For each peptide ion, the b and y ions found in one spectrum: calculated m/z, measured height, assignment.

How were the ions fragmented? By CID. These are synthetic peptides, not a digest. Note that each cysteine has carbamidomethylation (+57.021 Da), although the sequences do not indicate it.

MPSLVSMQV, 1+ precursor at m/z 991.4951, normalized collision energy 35
316.133 [3] "b3"; 377.185 [1] "y3"; 429.217 [12] "b4"; 464.217 [1] "y4"; 528.285 [41] "b5"
563.286 [5] "y5"; 615.317 [21] "b6"; 676.370 [5] "y6"; 746.358 [37] "b7"; 763.402 [13] "y7"
860.455 [10] "y8"; 874.416 [100] "b8"

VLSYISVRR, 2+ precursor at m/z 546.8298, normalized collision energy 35
175.119 [35] "y1"; 213.160 [22] "b2"; 259.164 [2] "y4^2+"; 300.192 [14] "b3"; 315.706 [7] "y5^2+"
331.220 [9] "y2"; 397.238 [18] "y6^2+"; 430.288 [10] "y3"; 440.754 [73] "y7^2+"; 463.255 [13] "b4"
497.296 [44] "y8^2+"; 517.320 [42] "y4"; 576.339 [7] "b5"; 630.405 [24] "y5"; 663.371 [2] "b6"
762.440 [3] "b7"; 793.468 [8] "y6"; 880.500 [37] "y7"; 918.541 [100] "b8"; 993.584 [2] "y8"

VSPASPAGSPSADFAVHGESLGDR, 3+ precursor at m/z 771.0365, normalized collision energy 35
274.145 [1] "y5^2+"; 284.160 [1] "b3"; 290.146 [1] "y2"; 347.167 [1] "y3"; 355.198 [2] "b4"
435.707 [1] "y8^2+"; 442.230 [6] "b5"; 460.251 [1] "y4"; 539.282 [1] "b6"; 547.283 [1] "y5"
594.294 [3] "y11^2+"; 610.320 [1] "b7"; 651.807 [1] "y12^2+"; 667.341 [1] "b8"; 676.326 [1] "y6"
687.326 [1] "y13^2+"; 733.348 [2] "y7"; 754.373 [4] "b9"; 779.368 [2] "y15^2+"; 789.881 [1] "b17^2+"
818.392 [1] "b18^2+"; 822.884 [2] "y16^2+"; 851.395 [7] "y17^2+"; 851.426 [7] "b10"; 870.406 [1] "y8"
886.914 [3] "y18^2+"; 926.429 [2] "b20^2+"; 935.440 [100] "y19^2+"; 938.458 [1] "b11"; 969.475 [1] "y9"
978.956 [24] "y20^2+"; 1040.512 [1] "y10"; 1063.001 [13] "y22^2+"; 1068.995 [1] "b23^2+"; 1124.522 [1] "b13"
1187.580 [1] "y11"; 1342.627 [1] "b15"; 1441.696 [1] "b16"; 1460.676 [1] "y14"; 1557.729 [1] "y15"

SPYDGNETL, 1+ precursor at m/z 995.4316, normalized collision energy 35
348.155 [6] "b3"; 362.192 [2] "y3"; 463.182 [25] "b4"; 476.235 [1] "y4"; 520.204 [9] "b5"
533.257 [4] "y5"; 634.247 [23] "b6"; 648.284 [19] "y6"; 763.289 [100] "b7"; 811.347 [40] "y7"
864.337 [53] "b8"; 908.400 [13] "y8"

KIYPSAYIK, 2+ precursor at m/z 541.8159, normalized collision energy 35
242.186 [7] "b2"; 260.197 [2] "y2"; 291.168 [1] "y5^2+"; 295.171 [1] "b5^2+"; 339.695 [1] "y6^2+"
405.250 [12] "b3"; 412.221 [1] "b7^2+"; 421.226 [3] "y7^2+"; 423.260 [2] "y3"; 468.763 [1] "b8^2+"
477.768 [1] "y8^2+"; 494.297 [1] "y4"; 502.302 [1] "b4"; 581.329 [3] "y5"; 589.334 [1] "b5"
660.372 [4] "b6"; 678.382 [59] "y6"; 823.435 [12] "b7"; 841.445 [100] "y7"; 936.519 [15] "b8"
954.529 [61] "y8"

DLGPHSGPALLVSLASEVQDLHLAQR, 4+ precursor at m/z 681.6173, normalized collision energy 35
229.118 [1] "b2"; 244.153 [1] "y4^2+"; 246.485 [1] "y6^3+"; 260.629 [1] "b5^2+"; 286.140 [1] "b3"
303.178 [1] "y2"; 304.145 [1] "b6^2+"; 312.682 [1] "y5^2+"; 327.514 [1] "y8^3+"; 332.656 [1] "b7^2+"
360.537 [1] "y9^3+"; 369.224 [1] "y6^2+"; 374.215 [4] "y3"; 381.182 [1] "b8^2+"; 383.193 [1] "b4"
416.701 [3] "b9^2+"; 426.738 [3] "y7^2+"; 432.562 [1] "y11^3+"; 456.241 [1] "y12^3+"; 473.243 [7] "b10^2+"
487.299 [5] "y4"; 490.767 [5] "y8^2+"; 493.935 [1] "y13^3+"; 522.946 [3] "y14^3+"; 529.785 [26] "b11^2+"
540.301 [26] "y9^2+"; 555.969 [10] "y15^3+"; 579.319 [43] "b12^2+"; 593.664 [2] "y16^3+"; 604.823 [23] "y10^2+"
607.283 [1] "b6"; 622.835 [26] "b13^2+"; 624.358 [10] "y5"; 631.358 [2] "y17^3+"; 648.339 [74] "y11^2+"
664.305 [2] "b7"; 706.395 [9] "y20^3+"; 735.406 [1] "y21^3+"; 737.442 [4] "y6"; 746.390 [1] "b22^3+"
758.412 [12] "b16^2+"; 761.358 [1] "b8"; 784.085 [100] "b23^3+"; 807.764 [1] "b24^3+"; 850.450 [1] "b25^3+"
852.469 [5] "y7"; 870.145 [1] "y25^3+"; 945.479 [11] "b10"; 946.534 [6] "y17^2+"; 980.527 [4] "y8"
994.010 [2] "b20^2+"; 1058.563 [8] "b11"; 1079.596 [1] "y9"; 1102.605 [4] "y21^2+"; 1157.631 [1] "b12"
1175.624 [1] "b23^2+"; 1208.638 [1] "y10"; 1244.663 [1] "b13"; 1295.670 [1] "y11"; 1357.747 [1] "b14"

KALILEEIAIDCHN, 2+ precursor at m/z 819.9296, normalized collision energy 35
270.120 [6] "y2"; 313.223 [9] "b3"; 399.242 [3] "b7^2+"; 426.307 [15] "b4"; 430.150 [19] "y3"
486.216 [4] "y8^2+"; 491.303 [6] "b9^2+"; 539.392 [20] "b5"; 545.177 [29] "y4"; 547.845 [7] "b10^2+"
605.358 [13] "b11^2+"; 607.280 [15] "y10^2+"; 658.261 [29] "y5"; 663.822 [12] "y11^2+"; 668.434 [37] "b6"
685.373 [11] "b12^2+"; 720.364 [15] "y12^2+"; 729.298 [40] "y6"; 753.903 [100] "b13^2+"; 797.477 [62] "b7"
842.383 [14] "y7"; 910.561 [32] "b8"; 971.425 [18] "y8"; 981.598 [32] "b9"; 1094.682 [39] "b10"
1100.468 [23] "y9"; 1209.709 [25] "b11"; 1213.552 [31] "y10"; 1326.636 [8] "y11"; 1369.740 [7] "b12"
1439.720 [6] "y12"; 1506.798 [1] "b13"; 1510.757 [5] "y13"

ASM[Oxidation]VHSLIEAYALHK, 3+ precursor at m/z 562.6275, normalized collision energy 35
159.076 [1] "b2"; 199.132 [7] "y3^2+"; 284.172 [22] "y2"; 306.112 [9] "b3"; 315.139 [4] "b6^2+"
316.182 [18] "y5^2+"; 351.700 [39] "y6^2+"; 371.681 [9] "b7^2+"; 397.256 [37] "y3"; 405.180 [18] "b4"
416.222 [24] "y7^2+"; 428.223 [28] "b8^2+"; 468.293 [59] "y4"; 472.764 [26] "y8^2+"; 492.745 [37] "b9^2+"
528.263 [26] "b10^2+"; 529.306 [32] "y9^2+"; 542.239 [79] "b5"; 572.822 [11] "y10^2+"; 609.795 [11] "b11^2+"
629.271 [9] "b6"; 631.356 [100] "y5"; 641.351 [53] "y11^2+"; 645.313 [12] "b12^2+"; 690.885 [79] "y12^2+"
701.855 [6] "b13^2+"; 702.393 [96] "y6"; 742.355 [73] "b7"; 764.403 [78] "y13^2+"; 770.385 [62] "b14^2+"
807.919 [13] "y14^2+"; 831.436 [96] "y7"; 855.439 [42] "b8"; 944.520 [14] "y8"; 984.482 [23] "b9"
1055.519 [15] "b10"; 1057.604 [3] "y9"; 1144.636 [3] "y10"; 1218.582 [1] "b11"; 1289.620 [1] "b12"
1380.763 [1] "y12"; 1402.703 [4] "b13"